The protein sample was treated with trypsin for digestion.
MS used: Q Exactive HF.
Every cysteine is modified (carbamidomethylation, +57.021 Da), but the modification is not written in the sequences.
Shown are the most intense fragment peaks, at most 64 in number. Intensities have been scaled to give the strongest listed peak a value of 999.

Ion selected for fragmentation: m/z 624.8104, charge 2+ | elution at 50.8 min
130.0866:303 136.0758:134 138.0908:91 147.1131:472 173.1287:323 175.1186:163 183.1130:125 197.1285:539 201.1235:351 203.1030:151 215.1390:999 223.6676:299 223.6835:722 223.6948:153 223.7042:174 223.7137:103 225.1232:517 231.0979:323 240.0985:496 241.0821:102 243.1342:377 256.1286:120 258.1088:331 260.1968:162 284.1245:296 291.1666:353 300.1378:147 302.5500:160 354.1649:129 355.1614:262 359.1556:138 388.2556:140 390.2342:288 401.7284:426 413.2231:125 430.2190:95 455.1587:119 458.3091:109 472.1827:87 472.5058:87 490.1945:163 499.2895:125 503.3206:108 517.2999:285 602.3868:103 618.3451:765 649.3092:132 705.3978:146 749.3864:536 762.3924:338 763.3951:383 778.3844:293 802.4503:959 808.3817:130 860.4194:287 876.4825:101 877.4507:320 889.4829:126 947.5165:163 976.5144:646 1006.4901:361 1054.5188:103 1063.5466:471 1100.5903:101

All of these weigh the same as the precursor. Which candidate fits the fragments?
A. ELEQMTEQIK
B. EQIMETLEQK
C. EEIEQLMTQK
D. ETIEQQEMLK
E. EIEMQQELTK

A, which is ELEQMTEQIK.

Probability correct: 0.99
Peak assignments:
y(1)-NH3: 130.09
y(1): 147.11
a(2): 215.14
b(2)-H2O: 225.12
b(2): 243.13
y(2): 260.20
b(3)-H2O: 354.16
int(TEQ): 359.16
y(3): 388.26
y(7)-H2O 2+: 430.22
int(EQMT): 490.19
y(4)-H2O: 499.29
y(4): 517.30
y(5): 618.35
y(6): 749.39
y(7)-NH3: 860.42
y(7): 877.45
y(8): 1006.49